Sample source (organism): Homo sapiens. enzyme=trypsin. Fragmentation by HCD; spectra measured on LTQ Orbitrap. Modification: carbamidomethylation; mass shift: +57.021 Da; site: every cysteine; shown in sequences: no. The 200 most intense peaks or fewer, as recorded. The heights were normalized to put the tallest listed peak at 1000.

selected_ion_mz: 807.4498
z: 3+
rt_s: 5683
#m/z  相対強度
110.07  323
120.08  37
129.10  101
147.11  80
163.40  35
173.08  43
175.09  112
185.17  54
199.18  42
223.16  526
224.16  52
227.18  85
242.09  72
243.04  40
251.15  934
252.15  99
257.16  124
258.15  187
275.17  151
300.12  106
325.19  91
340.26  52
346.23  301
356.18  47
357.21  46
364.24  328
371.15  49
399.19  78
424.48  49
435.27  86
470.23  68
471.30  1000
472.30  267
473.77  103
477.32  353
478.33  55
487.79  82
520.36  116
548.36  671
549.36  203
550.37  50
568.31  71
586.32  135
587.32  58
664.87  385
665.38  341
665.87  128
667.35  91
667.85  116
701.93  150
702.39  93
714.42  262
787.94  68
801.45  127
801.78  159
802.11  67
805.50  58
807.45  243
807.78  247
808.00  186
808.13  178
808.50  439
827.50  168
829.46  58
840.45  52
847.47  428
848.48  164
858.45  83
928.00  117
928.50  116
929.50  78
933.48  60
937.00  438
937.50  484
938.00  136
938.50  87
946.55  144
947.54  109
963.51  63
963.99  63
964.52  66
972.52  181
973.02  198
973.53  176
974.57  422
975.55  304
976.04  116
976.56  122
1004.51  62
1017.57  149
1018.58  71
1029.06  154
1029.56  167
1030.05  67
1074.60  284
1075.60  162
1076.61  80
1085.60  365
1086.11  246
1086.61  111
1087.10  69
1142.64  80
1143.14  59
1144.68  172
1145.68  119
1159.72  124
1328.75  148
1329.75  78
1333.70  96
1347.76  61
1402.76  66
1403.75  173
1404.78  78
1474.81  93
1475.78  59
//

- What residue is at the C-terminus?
  Lysine (K).

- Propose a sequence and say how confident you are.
  HLLLAPSDVAGW(ox)GIFIKDPVQK, probability 90%

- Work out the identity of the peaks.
  y1	147.11
y2	275.17
y4	471.30
y5	586.32
y6	714.42
y7	827.50
y8	974.57
y8²⁺	487.79
y10	1144.68
y12²⁺	702.39
y13	1474.81
y17²⁺	937.00
y18²⁺	972.52
y19²⁺	1029.06
y20²⁺	1085.60
b2	251.15
b3	364.24
b4	477.32
b5	548.36
b8	847.47
b9	946.55
b9²⁺	473.77
b10	1017.57
b11	1074.60
b13	1333.70
b13²⁺	667.35
y1-H2O	129.10
y2-H2O	257.16
y2-NH3	258.15
y3-NH3	357.21
y5-H2O	568.31
y11-H2O	1328.75
y11-H2O²⁺	664.87
y17-H2O²⁺	928.00
y18-H2O²⁺	963.51
b3-H2O	346.23
b8-H2O	829.46
a2	223.16
a5	520.36
p-H2O³⁺	801.45
p³⁺	807.45
int(LL-CO)	199.18
int(LL)	227.18
int(PSD)	300.12
int(PVQ)	325.19
int(LLL)	340.26
int(PSDV)	399.19
int(PSDVA)	470.23
H immonium	110.07
F immonium	120.08
a2+i	224.16
b2+i	252.15
y4+i	472.30
b4+i	478.33
b5+i	549.36
b5+2i	550.37
y5+i	587.32
y11-H2O²⁺+i	665.38
y11-H2O²⁺+2i	665.87
b13²⁺+i	667.85
p-H2O³⁺+i	801.78
p³⁺+i	807.78
b8+i	848.48
y17-H2O²⁺+i	928.50
y17²⁺+i	937.50
y17²⁺+2i	938.00
y17²⁺+3i	938.50
b9+i	947.54
y18²⁺+i	973.02
y18²⁺+2i	973.53
b10+i	1018.58
y19²⁺+i	1029.56
b11+i	1075.60
b11+2i	1076.61
y20²⁺+i	1086.11
y20²⁺+2i	1086.61
y20²⁺+3i	1087.10
y10+i	1145.68
y11-H2O+i	1329.75